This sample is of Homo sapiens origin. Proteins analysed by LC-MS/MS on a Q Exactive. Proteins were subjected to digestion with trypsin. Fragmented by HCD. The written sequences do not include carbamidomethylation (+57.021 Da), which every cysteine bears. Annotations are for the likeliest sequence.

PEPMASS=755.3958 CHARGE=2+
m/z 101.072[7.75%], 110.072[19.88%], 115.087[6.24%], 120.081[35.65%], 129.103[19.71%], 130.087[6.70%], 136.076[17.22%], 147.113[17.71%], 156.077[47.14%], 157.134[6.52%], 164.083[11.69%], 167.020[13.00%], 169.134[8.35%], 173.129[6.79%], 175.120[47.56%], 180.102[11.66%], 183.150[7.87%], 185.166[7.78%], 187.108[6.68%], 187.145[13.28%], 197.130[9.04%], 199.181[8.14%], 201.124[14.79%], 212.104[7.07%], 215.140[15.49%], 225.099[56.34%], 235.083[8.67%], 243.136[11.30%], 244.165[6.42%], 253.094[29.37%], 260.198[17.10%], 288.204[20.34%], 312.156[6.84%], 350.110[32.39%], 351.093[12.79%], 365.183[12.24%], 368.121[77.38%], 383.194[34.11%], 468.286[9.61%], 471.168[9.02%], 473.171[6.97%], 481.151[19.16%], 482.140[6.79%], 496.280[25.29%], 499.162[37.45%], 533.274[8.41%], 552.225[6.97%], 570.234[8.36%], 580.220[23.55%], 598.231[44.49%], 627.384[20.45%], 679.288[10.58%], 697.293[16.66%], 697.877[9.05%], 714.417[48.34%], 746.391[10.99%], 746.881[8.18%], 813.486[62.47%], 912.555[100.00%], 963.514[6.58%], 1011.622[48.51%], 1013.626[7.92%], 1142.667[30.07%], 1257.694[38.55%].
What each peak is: imm H = 110.072, y1 = 175.120, int. VS = 187.108, int. LE-CO = 215.140, a2 = 225.099, b2-H2O = 235.083, int. LE = 243.136, b2 = 253.094, b3-H2O = 350.110, b3-NH3 = 351.093, b3 = 368.121, a4 = 471.168, b4-H2O = 481.151, b4-NH3 = 482.140, b4 = 499.162, a5 = 570.234, b5-H2O = 580.220, b5 = 598.231, y5 = 627.384, b6-H2O = 679.288, b6 = 697.293, y12++ = 697.877, y6 = 714.417, precursor-H2O++ = 746.391, precursor-NH3++ = 746.881, y7 = 813.486, y8 = 912.555, y9 = 1011.622, y10 = 1142.667, y11 = 1257.694
Leading candidate: N[Deamidated]HDMVVVSPILER
Match confidence: secure, 99%
Runners-up: none in contention
Chemical formula: C65H108N18O21S
Calculated monoisotopic mass: 1508.7657 Da
Share of listed intensity explained: 66%
Cleavages seen: 9 of 12
Source protein: Beta-ureidopropionase (UPB1, Q9UBR1)
Location: 157-169
Protein's organism: Homo sapiens
Observed mass: 1508.777 Da
Residues the ladder does not order: P9-E12